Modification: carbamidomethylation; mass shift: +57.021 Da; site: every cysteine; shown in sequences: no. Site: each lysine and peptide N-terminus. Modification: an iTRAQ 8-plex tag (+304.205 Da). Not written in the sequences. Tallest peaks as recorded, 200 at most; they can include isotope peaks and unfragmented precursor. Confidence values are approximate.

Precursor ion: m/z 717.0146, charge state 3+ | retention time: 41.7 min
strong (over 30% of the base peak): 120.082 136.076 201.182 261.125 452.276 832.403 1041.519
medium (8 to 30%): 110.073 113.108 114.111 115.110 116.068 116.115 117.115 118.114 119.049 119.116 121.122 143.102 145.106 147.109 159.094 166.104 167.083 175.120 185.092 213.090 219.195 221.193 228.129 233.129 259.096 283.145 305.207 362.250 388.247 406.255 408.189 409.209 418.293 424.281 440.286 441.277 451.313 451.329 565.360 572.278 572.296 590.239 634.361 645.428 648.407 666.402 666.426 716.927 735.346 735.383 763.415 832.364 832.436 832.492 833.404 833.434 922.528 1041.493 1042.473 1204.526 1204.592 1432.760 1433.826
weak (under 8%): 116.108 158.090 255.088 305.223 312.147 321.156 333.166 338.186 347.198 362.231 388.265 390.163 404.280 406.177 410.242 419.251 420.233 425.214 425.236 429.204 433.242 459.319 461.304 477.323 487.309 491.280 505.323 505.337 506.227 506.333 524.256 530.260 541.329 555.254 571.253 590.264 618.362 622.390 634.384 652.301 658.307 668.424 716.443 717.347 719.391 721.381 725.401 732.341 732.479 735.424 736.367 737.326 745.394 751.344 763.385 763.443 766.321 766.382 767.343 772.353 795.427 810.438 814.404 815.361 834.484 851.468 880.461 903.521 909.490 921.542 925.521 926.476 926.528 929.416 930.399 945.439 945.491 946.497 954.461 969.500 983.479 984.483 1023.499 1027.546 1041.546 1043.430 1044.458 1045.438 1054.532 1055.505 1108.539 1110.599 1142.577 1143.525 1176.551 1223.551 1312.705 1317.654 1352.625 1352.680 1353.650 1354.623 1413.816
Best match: TVEEYDYLPYFYSR
Confidence: near certain
Mods: only the fixed ones | Chemical formula: C95[13C]7H141N20[15N]O30 | Monoisotopic mass: 2148.0358 Da | Mass error: -6.4 ppm | Bonds covered: 12 of 13 | Organism: Arachis hypogaea | Stretches of unproven order: Y12-S13
Fragment assignments:
m/z 175.120: y1 +R
m/z 425.214: y3 +YS
m/z 572.278: y4 +F
m/z 735.346: y5 +Y
m/z 832.403: y6 +P
m/z 945.491: y7 +L
m/z 1108.539: y8 +Y
m/z 1223.551: y9 +D
m/z 406.255: b1 +T
m/z 505.323: b2 +V
m/z 634.361: b3 +E
m/z 763.415: b4 +E
m/z 926.476: b5 +Y
m/z 1041.493: b6 +D
m/z 1317.654: b8 +YL
m/z 158.090: y1-NH3
m/z 408.189: y3-NH3
m/z 555.254: y4-NH3
m/z 814.404: y6-H2O
m/z 815.361: y6-NH3
m/z 487.309: b2-H2O
m/z 745.394: b4-H2O
m/z 1023.499: b6-H2O
m/z 477.323: a2
m/z 571.253: int. PYFY
m/z 136.076: Y immonium
m/z 113.108: reporter ion
m/z 114.111: reporter ion
m/z 115.110: reporter ion
m/z 116.108: reporter ion
m/z 116.115: reporter ion
m/z 117.115: reporter ion
m/z 118.114: reporter ion
m/z 119.116: reporter ion
m/z 121.122: reporter ion
m/z 833.404: y6+i

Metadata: Source organism: Arachis hypogaea. Experimental condition: run type: fraction series; material: shell; extract: high-pH reversed-phase peptide fraction; itraq channels: mixed treatment conditions. Proteolysis was carried out with trypsin. The measurements were made on TripleTOF 5600.